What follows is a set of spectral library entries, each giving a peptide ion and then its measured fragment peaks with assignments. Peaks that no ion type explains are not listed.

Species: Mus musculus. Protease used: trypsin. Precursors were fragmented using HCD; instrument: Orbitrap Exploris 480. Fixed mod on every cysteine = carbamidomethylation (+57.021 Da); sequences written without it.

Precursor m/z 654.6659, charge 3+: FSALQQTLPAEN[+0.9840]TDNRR
120.081 1000 <imm. F>
157.133 136 <int. AL-CO>
175.119 160 <y1>
185.129 79 <int. AL>
207.113 333 <a2>
217.097 513 <b2-H2O>
223.136 62 <y3++>
230.114 69 <int. QT>
235.108 215 <b2>
242.151 143 <int. LQ>
272.162 73 <int. SAL>
288.135 828 <b3-H2O>
306.145 341 <b3>
313.187 52 <int. ALQ>
331.173 224 <y5++>
331.220 91 <y2>
388.685 120 <y6++>
391.237 158 <a4>
413.170 106 <int. PAEN[+0.9840]>
419.229 93 <b4>
428.238 62 <y3-NH3>
445.264 164 <y3>
528.741 80 <y9-NH3++>
537.252 729 <y9++>
547.284 92 <b5>
593.794 240 <y10++>
635.313 52 <y11-H2O++>
643.322 100 <y5-H2O>
644.319 734 <y11++>
661.339 338 <y5>
699.342 201 <y12-H2O++>
699.838 549 <y12-NH3++>
708.348 788 <y12++>
763.374 252 <y13-H2O++>
763.866 886 <y13-NH3++>
772.377 902 <y13++>
828.920 563 <y14++>
855.932 66 <y15-NH3++>
864.437 550 <y15++>
899.438 95 <y16-NH3++>
907.958 337 <y16++>
1056.474 103 <y9-NH3>
1073.495 138 <y9>
Match confidence: fairly high